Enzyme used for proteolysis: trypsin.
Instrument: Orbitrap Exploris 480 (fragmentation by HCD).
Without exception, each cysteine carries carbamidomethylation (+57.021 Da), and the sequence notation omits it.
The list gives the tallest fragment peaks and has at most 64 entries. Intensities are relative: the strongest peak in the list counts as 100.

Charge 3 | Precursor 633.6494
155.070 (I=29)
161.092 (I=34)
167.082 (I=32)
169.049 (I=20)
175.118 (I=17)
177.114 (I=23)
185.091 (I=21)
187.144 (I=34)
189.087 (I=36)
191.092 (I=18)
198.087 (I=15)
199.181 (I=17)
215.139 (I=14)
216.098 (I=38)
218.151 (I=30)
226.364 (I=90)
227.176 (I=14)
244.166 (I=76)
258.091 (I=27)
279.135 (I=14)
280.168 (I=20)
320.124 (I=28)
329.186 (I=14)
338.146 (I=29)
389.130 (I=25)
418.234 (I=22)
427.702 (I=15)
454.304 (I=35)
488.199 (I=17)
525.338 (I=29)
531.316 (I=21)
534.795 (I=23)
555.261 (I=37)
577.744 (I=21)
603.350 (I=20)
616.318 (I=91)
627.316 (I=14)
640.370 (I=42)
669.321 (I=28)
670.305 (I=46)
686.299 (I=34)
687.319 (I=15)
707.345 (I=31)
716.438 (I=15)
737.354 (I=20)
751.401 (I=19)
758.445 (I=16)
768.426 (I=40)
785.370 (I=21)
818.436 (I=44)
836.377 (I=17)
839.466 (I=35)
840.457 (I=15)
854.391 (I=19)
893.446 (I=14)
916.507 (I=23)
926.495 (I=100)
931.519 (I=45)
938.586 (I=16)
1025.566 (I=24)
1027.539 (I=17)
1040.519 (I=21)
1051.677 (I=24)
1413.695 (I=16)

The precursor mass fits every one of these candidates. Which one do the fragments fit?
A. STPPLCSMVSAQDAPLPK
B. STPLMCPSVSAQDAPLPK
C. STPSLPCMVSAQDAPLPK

(C)
Looking at matched b and y ions, we get 9 for A, 9 for B and 11 for C.

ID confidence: 0.99
Matched peaks: [(161.092, "a2"), (189.087, "b2"), (244.166, "y2"), (389.130, "internal PCM"), (454.304, "y4"), (488.199, "internal PCMV"), (525.338, "y5"), (555.261, "internal PSLPC"), (640.370, "y6"), (686.299, "internal PSLPCM"), (707.345, "y13++"), (751.401, "y7-NH3"), (768.426, "y7"), (839.466, "y8"), (926.495, "y9"), (1025.566, "y10"), (1413.695, "y13")]